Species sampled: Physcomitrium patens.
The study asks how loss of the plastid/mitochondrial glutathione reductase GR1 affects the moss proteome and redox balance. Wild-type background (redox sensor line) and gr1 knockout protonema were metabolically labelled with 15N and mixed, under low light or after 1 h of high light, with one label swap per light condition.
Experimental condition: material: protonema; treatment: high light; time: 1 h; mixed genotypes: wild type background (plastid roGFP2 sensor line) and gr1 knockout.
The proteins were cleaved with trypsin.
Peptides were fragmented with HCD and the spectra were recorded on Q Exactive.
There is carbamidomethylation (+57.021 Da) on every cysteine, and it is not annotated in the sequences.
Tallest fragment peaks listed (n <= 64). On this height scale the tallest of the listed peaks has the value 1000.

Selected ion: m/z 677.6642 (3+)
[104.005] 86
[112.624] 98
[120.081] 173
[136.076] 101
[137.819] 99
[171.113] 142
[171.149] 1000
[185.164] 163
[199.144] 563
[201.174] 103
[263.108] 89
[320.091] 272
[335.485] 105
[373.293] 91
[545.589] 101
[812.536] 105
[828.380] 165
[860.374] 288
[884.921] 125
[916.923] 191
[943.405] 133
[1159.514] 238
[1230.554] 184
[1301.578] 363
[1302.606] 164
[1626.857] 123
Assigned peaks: 1159.514 y9 | 1230.554 y10 +A | 1301.578 y11 +A | 860.374 y15^2+ | 916.923 y16^2+ +I | 199.144 b2 +VV | 828.380 y15-64^2+ | 884.921 y16-64^2+ | 171.149 a2 | 171.113 int IG | 320.091 int GM[Oxidation]D | 120.081 immonium F | 136.076 immonium Y
Plausible peptides:
1. VVIGM[Oxidation]DVAASEFYNEKDK [highly likely]
Mods: oxidation on M5; Chemical formula: C89H139N21O31S; Theoretical neutral mass: 2029.9667 Da; Backbone bonds with an ion: 5 of 17; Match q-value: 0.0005; Protein: phosphopyruvate hydratase (LOC112280227, A9RBJ9); Taxon: Physcomitrium patens